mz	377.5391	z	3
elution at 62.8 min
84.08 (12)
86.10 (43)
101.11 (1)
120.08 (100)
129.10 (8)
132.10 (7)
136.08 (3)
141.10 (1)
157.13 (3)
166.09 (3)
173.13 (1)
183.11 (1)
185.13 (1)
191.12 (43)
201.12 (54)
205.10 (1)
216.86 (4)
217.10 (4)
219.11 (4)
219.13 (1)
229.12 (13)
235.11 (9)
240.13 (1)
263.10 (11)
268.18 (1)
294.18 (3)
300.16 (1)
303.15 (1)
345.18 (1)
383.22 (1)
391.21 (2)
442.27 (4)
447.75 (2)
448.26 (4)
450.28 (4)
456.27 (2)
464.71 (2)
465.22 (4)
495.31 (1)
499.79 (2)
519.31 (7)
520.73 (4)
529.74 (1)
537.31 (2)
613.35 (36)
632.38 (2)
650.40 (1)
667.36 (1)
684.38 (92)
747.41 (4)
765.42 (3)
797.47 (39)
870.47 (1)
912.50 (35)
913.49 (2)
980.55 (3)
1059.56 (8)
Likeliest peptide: AFDLAYRKF
Confidence: 99%
Error: +3.0 ppm
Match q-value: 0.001
Protein: PTB domain-containing engulfment adapter protein 1 (GULP1, Q9UBP9)
Species: Homo sapiens
Measured neutral mass: 1129.595 Da
Ion assignments: 166.09 (y1), 294.18 (y2), 450.28 (y3), 613.35 (y4), 684.38 (y5), 797.47 (y6), 912.50 (y7), 1059.56 (y8), 219.11 (b2), 667.36 (y5-NH3), 447.75 (y7-H2O++), 191.12 (a2), 157.13 (internal LA-CO), 185.13 (internal LA), 201.12 (internal DL-CO), 229.12 (internal DL), 235.11 (internal AY), 263.10 (internal FD), 300.16 (internal DLA), 391.21 (internal AYR), 519.31 (internal AYRK), 84.08 (imm K-NH3), 86.10 (imm L/I), 101.11 (imm K), 120.08 (imm F), 136.08 (imm Y)

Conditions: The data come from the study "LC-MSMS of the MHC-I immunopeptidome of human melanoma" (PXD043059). In terms of species, the sample is from Homo sapiens. The sample: extract: MHC class I immunoprecipitated peptides. Digestion enzyme: none used. Spectrometer: orbitrap.